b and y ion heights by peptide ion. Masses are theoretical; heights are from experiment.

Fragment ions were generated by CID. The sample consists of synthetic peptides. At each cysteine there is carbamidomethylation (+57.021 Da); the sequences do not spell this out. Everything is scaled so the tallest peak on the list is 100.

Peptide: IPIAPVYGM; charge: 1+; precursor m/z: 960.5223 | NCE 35
324.228 1 b3
370.143 15 y3
395.265 6 b4
469.212 1 y4
492.318 3 b5
566.264 100 y5
591.386 27 b6
637.301 47 y6
750.385 2 y7
754.450 42 b7
811.471 18 b8
847.438 16 y8

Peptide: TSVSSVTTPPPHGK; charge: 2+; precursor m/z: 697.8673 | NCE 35
204.134 2 y2
288.155 1 b3
341.193 1 y3
367.203 1 y7(2+)
375.187 2 b4
438.246 6 y4
462.219 3 b5
467.261 1 y9(2+)
535.299 9 y5
554.293 8 y11(2+)
561.288 5 b6
596.304 3 b12(2+)
603.828 12 y12(2+)
632.352 100 y6
647.344 4 y13(2+)
662.336 11 b7
733.399 23 y7
763.383 6 b8
834.447 47 y8
860.436 2 b9
933.515 12 y9
957.489 1 b10
1020.547 9 y10
1054.542 1 b11
1107.579 12 y11
1191.600 8 b12
1206.648 1 y12
1248.622 4 b13

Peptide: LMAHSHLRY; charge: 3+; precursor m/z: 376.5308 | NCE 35
169.595 24 y2(2+)
182.081 1 y1
226.137 1 y3(2+)
227.118 1 b4(2+)
245.132 7 b2
270.634 1 b5(2+)
316.169 1 b3
338.182 4 y2
395.705 1 b7(2+)
442.230 100 y7(2+)
451.266 3 y3
453.228 1 b4
473.756 1 b8(2+)
507.751 80 y8(2+)
540.260 1 b5
588.325 3 y4
675.357 5 y5
677.319 1 b6
812.416 1 y6
883.453 1 y7

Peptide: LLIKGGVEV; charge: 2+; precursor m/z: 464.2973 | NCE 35
227.175 42 b2
234.681 1 b4(2+)
247.129 3 y2
291.702 1 b6(2+)
340.259 5 b3
341.237 2 b7(2+)
346.197 1 y3
351.213 1 y7(2+)
403.219 1 y4
405.758 28 b8(2+)
407.755 2 y8(2+)
468.354 1 b4
525.376 1 b5
582.397 1 b6
588.335 12 y6
681.466 13 b7
701.419 100 y7
810.508 35 b8
814.503 3 y8